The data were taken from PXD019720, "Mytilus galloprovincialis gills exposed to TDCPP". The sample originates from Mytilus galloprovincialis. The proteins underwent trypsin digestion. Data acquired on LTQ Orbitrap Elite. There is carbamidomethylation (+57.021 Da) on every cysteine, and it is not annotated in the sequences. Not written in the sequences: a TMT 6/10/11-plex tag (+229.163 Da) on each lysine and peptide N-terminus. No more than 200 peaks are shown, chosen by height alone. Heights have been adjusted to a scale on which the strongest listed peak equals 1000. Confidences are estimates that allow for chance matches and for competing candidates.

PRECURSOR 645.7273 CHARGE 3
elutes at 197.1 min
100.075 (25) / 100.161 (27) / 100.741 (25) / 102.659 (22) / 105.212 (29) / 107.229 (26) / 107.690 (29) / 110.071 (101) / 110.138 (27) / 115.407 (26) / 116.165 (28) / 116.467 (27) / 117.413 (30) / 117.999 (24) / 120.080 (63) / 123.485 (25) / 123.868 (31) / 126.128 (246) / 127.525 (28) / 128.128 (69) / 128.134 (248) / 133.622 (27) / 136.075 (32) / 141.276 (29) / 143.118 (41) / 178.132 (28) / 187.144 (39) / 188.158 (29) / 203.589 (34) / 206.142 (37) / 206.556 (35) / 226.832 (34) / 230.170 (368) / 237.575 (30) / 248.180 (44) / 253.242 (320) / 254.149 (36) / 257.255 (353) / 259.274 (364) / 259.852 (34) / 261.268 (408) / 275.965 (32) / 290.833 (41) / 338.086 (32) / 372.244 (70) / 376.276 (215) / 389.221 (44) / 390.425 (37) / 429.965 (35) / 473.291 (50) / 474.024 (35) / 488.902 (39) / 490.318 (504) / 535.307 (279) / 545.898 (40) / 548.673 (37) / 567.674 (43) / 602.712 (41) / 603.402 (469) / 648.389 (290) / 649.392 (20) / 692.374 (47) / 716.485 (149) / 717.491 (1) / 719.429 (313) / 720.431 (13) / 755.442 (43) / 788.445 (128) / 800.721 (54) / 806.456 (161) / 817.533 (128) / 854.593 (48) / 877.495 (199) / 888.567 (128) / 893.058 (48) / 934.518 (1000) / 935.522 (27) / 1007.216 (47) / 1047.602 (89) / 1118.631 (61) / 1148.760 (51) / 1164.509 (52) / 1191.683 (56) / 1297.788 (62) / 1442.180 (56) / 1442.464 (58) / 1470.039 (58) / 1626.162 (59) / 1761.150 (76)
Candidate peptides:
1) AAYLASAGIATLLNK (99%)
Modifications: only the fixed ones; Calculated monoisotopic mass: 1934.1606 Da; Error: -0.3 ppm; Matched intensity: 58%; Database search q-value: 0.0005; Source protein: Phosphotransferase (MGAL_10B064361, A0A8B6EG96); Protein positions: 406-420; Organism: Mytilus galloprovincialis; Measured neutral mass: 1934.160 Da; Order not fixed by the main ion series: A1-A2
Fragment annotation:
934.518 → b8
490.318 → y2
603.402 → y3
230.170 → cleaved tag
719.429 → b5
648.389 → b4
535.307 → b3
128.134 → tag reporter
126.128 → tag reporter
376.276 → y1
877.495 → b7
806.456 → b6
716.485 → y4
788.445 → b6-H2O
888.567 → y6
817.533 → y5
1047.602 → b9
372.244 → b2
128.128 → tag reporter
1118.631 → b10
473.291 → y2-NH3
136.075 → imm Y
935.522 → b8 iso1
649.392 → b4 iso1
720.431 → b5 iso1
717.491 → y4 iso1